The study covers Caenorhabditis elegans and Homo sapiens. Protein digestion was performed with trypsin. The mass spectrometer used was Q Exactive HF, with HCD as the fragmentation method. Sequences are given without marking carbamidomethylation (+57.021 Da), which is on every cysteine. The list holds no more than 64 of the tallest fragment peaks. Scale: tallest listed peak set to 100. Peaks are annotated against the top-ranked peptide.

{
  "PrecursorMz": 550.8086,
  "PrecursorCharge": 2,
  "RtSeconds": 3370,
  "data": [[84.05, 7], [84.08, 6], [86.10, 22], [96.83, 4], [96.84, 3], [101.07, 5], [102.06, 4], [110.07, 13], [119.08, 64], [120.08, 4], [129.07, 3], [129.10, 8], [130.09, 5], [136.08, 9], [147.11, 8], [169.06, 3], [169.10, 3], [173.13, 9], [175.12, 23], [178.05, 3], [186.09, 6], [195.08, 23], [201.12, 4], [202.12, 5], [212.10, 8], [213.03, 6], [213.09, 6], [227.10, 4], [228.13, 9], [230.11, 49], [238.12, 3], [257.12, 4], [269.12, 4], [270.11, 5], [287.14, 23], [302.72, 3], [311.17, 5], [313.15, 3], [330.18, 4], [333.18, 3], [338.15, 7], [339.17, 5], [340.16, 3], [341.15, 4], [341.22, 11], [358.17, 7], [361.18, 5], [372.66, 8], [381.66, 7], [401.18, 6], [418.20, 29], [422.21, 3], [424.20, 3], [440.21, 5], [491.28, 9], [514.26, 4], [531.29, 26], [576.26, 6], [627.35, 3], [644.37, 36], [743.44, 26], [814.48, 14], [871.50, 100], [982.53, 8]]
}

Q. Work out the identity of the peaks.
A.
mz,ion
175.12,y1+ +R
418.20,y4+ +GGE
531.29,y5+ +I
644.37,y6+ +L
743.44,y7+ +V
814.48,y8+ +A
871.50,y9+ +G
230.11,b2+ +TQ
287.14,b3+ +G
358.17,b4+ +A
401.18,y4-NH3+
514.26,y5-NH3+
627.35,y6-NH3+
982.53,y10-NH3+
491.28,y10-H2O++
212.10,b2-H2O+
213.09,b2-NH3+
269.12,b3-H2O+
270.11,b3-NH3+
340.16,b4-H2O+
341.15,b4-NH3+
440.21,b5-NH3+
202.12,a2+
330.18,a4+
129.07,int GA
186.09,int QG
228.13,int GAV
257.12,int QGA
341.22,int GAVL
84.05,immonium E-H2O
86.10,immonium L/I
101.07,immonium Q
102.06,immonium E

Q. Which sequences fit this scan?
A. TQGAVLIGGER, probability 0.99

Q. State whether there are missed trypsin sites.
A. No.

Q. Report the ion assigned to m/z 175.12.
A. m/z 175.12 is assigned as y1+, that is, the last residue (R), charge 1+.

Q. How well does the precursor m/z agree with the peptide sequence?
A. The m/z calculates to 550.8066, so the error is +3.7 ppm.